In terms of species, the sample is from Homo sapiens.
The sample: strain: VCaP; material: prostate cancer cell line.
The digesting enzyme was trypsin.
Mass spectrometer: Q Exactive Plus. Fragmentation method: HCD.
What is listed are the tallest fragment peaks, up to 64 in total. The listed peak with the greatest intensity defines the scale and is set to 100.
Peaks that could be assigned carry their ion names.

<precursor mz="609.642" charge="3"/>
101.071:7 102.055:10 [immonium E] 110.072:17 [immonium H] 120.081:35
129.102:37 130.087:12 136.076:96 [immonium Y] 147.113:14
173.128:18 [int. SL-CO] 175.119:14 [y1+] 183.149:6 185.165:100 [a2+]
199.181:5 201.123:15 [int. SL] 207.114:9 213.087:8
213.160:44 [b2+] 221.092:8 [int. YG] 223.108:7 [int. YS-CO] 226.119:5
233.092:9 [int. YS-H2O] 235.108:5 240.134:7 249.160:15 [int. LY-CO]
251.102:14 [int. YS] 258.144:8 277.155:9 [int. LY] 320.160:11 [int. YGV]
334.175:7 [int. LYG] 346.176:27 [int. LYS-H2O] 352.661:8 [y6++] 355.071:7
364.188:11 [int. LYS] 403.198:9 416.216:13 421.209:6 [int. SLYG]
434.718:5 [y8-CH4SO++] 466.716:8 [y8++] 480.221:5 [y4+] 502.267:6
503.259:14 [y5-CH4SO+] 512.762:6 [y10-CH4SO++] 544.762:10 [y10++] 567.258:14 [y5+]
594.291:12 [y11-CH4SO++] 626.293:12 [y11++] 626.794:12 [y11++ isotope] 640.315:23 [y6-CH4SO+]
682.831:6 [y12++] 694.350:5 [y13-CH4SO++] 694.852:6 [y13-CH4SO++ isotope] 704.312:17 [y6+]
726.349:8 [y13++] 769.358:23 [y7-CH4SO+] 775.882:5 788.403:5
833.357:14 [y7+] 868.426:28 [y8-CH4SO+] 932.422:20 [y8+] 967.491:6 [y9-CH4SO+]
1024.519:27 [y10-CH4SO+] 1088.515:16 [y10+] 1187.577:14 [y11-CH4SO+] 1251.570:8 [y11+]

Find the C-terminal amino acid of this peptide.
Arginine (R)

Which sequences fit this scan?
VLYSLYGVVEHSGTM(ox)R (prob. 0.99)